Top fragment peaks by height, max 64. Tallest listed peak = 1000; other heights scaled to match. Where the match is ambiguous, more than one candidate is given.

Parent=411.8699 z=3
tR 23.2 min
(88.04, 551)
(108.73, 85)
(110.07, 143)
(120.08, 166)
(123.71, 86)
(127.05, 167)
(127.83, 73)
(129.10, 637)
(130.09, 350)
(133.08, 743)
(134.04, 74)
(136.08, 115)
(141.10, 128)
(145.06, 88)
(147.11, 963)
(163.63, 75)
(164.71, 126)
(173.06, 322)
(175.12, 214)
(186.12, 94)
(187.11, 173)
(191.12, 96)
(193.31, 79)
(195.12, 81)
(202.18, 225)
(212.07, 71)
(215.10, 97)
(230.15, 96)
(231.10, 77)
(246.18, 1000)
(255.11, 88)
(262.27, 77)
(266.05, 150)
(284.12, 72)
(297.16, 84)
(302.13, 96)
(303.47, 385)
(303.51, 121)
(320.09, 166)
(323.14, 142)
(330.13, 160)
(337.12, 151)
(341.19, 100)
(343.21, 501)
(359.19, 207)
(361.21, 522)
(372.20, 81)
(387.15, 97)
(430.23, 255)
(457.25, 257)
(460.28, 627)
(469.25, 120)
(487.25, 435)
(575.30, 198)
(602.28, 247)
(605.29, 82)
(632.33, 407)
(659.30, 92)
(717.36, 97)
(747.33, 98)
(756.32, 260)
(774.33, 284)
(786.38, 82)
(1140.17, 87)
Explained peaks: 147.11 (y1 +K); 246.18 (y2 +V); 361.21 (y3 +D); 460.28 (y4 +V); 575.30 (y5 +D); 632.33 (y6 +G); 230.15 (b2 +KT); 359.19 (b3 +E); 430.23 (b4 +A); 487.25 (b5 +G); 602.28 (b6 +D); 659.30 (b7 +G); 774.33 (b8 +D); 129.10 (y1-H2O); 130.09 (y1-NH3); 341.19 (b3-H2O); 469.25 (b5-H2O); 756.32 (b8-H2O); 145.06 (internal GD-CO); 173.06 (internal GD); 187.11 (internal DV-CO); 215.10 (internal DV); 231.10 (internal TE); 302.13 (internal TEA); 330.13 (internal DVD); 387.15 (internal DGDV); 88.04 (imm D)
Proposed peptides:
#1 KTEAGDGDVDVK (0.99)
PTMs: none
Intensity explained: 60%
Backbone bonds with an ion: 10 of 11
Organism: Drosophila melanogaster
Order not shown by the fragments: K1-T2

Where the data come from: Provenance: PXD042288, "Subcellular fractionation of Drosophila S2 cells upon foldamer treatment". Taxon: Drosophila melanogaster. Digest: trypsin. Acquisition: HCD on Q Exactive HF.